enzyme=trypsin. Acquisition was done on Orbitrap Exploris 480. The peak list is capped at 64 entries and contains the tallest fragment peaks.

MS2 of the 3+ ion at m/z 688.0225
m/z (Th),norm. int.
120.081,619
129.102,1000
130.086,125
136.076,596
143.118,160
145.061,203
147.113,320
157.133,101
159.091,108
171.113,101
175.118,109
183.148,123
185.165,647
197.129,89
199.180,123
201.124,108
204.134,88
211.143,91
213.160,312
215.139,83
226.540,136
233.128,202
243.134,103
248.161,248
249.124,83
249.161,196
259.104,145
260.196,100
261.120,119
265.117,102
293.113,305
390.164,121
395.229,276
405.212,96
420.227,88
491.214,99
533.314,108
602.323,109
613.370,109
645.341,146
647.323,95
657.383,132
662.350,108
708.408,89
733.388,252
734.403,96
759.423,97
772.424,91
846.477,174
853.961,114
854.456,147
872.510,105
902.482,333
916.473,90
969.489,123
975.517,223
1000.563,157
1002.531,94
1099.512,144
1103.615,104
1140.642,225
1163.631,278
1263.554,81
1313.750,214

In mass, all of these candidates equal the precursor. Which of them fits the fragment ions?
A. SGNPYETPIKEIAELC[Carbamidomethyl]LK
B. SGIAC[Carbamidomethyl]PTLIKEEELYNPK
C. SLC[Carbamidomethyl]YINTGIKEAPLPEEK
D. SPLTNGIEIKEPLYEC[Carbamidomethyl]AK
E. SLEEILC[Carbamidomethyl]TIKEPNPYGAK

Option A, SGNPYETPIKEIAELC[Carbamidomethyl]LK.

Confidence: high
Labelled peaks: y1-H2O+ 129.102, imm(Y) 136.076, y15++ 902.482, y1+ 147.113, y6+ 733.388, y8+ 975.517, y11+ 1313.750, b2+ 145.061, y7+ 846.477, y14++ M+1 854.456, b3+ 259.104, y11++ 657.383, y1-NH3+ 130.086, internal PYE 390.164, y14++ 853.961, y5+ 662.350, y4+ 533.314, y9+ 1103.615, y2+ 260.196, internal PYET 491.214, y13++ 772.424, y3+ 420.227